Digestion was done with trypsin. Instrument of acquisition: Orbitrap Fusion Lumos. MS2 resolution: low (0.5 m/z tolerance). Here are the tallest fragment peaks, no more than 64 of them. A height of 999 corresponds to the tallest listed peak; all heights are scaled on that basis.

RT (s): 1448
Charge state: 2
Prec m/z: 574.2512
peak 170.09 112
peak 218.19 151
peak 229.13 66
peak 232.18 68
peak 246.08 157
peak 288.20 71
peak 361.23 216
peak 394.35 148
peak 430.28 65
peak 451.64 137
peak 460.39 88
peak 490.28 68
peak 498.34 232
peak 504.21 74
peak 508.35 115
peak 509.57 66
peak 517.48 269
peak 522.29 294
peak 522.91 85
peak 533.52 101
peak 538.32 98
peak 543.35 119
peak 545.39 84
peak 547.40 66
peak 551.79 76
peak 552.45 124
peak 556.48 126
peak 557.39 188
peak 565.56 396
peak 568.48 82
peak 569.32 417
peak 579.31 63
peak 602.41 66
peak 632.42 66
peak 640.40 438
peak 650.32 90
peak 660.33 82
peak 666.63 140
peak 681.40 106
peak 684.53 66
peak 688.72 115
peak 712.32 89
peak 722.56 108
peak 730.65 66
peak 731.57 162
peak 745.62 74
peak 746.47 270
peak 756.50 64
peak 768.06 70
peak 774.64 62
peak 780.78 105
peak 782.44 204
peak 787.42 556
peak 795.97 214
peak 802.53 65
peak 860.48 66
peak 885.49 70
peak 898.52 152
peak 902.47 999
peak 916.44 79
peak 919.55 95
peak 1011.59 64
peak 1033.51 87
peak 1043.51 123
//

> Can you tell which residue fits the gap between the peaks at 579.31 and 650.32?
The gap is 71.01, which matches alanine (A), residue mass 71.04.

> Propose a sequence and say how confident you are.
NMDFAAHEGR
How sure: high

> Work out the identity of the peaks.
218.19 is a(2), 229.13 is b(2)-NH3, 232.18 is y(2), 246.08 is b(2), 361.23 is y(3) or b(3), 394.35 is y(7)++ or b(7)++, 490.28 is b(4)-H2O, 498.34 is y(4), 508.35 is b(4) or y(9)-H2O++, 517.48 is y(9)++, 565.56 is prec-H2O++, 569.32 is y(5), 579.31 is b(5), 632.42 is b(6)-H2O, 640.40 is y(6), 650.32 is b(6), 787.42 is y(7), 885.49 is y(8)-NH3, 902.47 is y(8), 916.44 is b(8), 1033.51 is y(9)

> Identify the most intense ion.
The ion y(8) accounts for m/z 902.47: the last 8 residues (DFAAHEGR), charge 1+.